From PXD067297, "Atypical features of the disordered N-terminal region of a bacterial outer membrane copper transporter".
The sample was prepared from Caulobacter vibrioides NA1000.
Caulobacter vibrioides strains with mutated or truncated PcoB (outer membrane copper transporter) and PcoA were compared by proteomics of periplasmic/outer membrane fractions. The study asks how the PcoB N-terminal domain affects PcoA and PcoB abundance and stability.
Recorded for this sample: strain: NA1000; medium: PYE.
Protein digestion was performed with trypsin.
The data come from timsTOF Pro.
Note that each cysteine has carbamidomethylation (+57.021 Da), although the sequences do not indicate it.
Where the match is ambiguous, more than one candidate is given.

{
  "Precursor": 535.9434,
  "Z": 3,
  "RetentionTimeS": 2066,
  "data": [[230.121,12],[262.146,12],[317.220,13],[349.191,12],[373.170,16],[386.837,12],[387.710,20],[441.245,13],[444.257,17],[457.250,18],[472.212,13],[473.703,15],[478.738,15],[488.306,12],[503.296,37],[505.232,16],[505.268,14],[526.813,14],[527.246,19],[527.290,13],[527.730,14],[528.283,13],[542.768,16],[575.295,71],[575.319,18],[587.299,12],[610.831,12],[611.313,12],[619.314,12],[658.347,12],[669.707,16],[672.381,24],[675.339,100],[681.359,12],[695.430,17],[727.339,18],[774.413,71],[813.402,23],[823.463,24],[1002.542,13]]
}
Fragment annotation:
503.30 → y4
675.34 → y6
774.41 → y7
387.71 → y7++
444.26 → y8++
575.30 → y10++
Rank 1: QVSAAFDIVGDAEKR, probability 0.90
Chemical formula: C69H112N20O24 | Mass error: -4.6 ppm | Intensity explained: 39% | Cleavages seen: 5 of 14 | Protein match: DnaJ-class molecular chaperone (CCNA_02860, A0A0H3CBN0) | Location: 48-62 | Measured neutral mass: 1604.808 Da | Stretches of unproven order: Q1-A5, F6-D7, G10-D11, A12-R15